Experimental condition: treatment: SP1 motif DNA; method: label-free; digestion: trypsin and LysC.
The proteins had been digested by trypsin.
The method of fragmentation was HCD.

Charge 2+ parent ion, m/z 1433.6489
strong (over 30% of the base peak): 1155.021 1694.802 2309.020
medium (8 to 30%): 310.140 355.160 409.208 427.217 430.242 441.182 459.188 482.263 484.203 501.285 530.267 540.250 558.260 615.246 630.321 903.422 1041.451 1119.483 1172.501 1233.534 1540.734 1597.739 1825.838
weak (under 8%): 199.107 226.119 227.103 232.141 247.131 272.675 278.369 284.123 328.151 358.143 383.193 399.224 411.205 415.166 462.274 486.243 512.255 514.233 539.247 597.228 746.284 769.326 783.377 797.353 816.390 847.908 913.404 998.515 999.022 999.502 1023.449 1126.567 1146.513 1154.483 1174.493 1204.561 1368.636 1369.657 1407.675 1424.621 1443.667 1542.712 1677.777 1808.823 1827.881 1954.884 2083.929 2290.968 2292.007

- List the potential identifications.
  MPETVPQEEMPGPPLNSESGEEAPTGR
Probability: 99%

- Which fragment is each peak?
  232.14 -> y2, 430.24 -> y4, 501.29 -> y5, 630.32 -> y6, 816.39 -> y8, 903.42 -> y9, 1119.48 -> y11, 1233.53 -> y12, 1443.67 -> y14, 1540.73 -> y15, 1597.74 -> y16, 1694.80 -> y17, 847.91 -> y17^2, 1825.84 -> y18, 1954.88 -> y19, 2083.93 -> y20, 2309.02 -> y22, 1155.02 -> y22^2, 1204.56 -> y23^2, 358.14 -> b3, 459.19 -> b4, 558.26 -> b5, 783.38 -> b7, 1041.45 -> b9, 1172.50 -> b10, 1677.78 -> y17-NH3, 1808.82 -> y18-NH3, 2292.01 -> y22-NH3, 1146.51 -> y22-NH3^2, 441.18 -> b4-H2O, 540.25 -> b5-H2O, 1023.45 -> b9-H2O, 1154.48 -> b10-H2O, 530.27 -> a5, 1424.62 -> p-H2O^2, 199.11 -> int(PT), 226.12 -> int(PQ), 227.10 -> int(PE), 310.14 -> int(PET-H2O), 328.15 -> int(PET), 355.16 -> int(PQE), 415.17 -> int(EMPG), 427.22 -> int(PETV), 462.27 -> int(PGPPL), 484.20 -> int(PQEE), 615.25 -> int(PQEEM)